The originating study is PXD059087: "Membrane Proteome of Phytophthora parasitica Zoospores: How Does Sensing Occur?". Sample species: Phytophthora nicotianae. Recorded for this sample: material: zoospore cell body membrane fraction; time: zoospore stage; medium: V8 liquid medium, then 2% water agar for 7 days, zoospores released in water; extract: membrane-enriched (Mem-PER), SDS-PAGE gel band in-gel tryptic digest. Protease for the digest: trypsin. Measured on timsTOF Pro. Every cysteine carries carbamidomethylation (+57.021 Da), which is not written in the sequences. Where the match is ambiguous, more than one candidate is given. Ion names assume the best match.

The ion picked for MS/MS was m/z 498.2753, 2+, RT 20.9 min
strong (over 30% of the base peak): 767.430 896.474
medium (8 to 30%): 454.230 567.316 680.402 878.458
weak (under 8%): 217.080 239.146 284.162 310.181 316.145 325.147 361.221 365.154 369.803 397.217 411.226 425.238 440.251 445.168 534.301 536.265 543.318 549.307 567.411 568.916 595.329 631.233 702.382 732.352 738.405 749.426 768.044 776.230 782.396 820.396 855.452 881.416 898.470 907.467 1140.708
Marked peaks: 310.181 -> y2; 454.230 -> y4; 567.316 -> y5; 284.162 -> y5++; 680.402 -> y6; 767.430 -> y7; 896.474 -> y8; 316.145 -> b3; 549.307 -> y5-H2O; 749.426 -> y7-H2O; 878.458 -> y8-H2O; 411.226 -> b4-H2O
ID: VESILGSYK (confidence 99%)
Elemental formula: C45H74N10O15 | Calculated mass: 994.5335 Da | Mass error: +2.5 ppm | Explained intensity: 83% | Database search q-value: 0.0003 | Neutral mass: 994.536 Da | Residues whose order the peaks leave open: G6-S7, Y8-K9